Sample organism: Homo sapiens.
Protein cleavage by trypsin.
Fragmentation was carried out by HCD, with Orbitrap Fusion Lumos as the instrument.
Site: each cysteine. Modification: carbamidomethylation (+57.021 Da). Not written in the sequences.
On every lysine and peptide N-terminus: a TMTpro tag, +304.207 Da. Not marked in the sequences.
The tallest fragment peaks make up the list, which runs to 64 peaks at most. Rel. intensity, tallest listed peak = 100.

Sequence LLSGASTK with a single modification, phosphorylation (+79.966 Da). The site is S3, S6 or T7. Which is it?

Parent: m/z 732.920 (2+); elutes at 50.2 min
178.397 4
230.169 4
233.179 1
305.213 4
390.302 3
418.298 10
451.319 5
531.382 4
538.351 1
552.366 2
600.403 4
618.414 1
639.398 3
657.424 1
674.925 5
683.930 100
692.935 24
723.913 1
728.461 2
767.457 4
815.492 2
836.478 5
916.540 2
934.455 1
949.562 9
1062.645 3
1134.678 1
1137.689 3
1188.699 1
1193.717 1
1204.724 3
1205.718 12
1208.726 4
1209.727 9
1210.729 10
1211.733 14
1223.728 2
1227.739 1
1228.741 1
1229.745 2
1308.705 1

The modification is on S3: LLS[Phospho]GASTK. A fit to y3 at 639.398 and y5 at 767.457 is obtained with S3 and not with S6. y2 at 552.366, y3 at 639.398 and y5 at 767.457 can be explained by S3 but not by T7.

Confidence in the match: firm, 99%
Peak identities: 451.319 y1 | 552.366 y2 | 639.398 y3 | 767.457 y5 | 934.455 y6 | 418.298 b1 | 531.382 b2 | 836.478 y6-H3PO4 | 949.562 y7-H3PO4 | 600.403 b3-H3PO4 | 657.424 b4-H3PO4 | 728.461 b5-H3PO4 | 815.492 b6-H3PO4 | 916.540 b7-H3PO4 | 390.302 a1 | 683.930 precursor-H3PO4 2+ | 723.913 precursor-H2O 2+ | 305.213 cleaved tag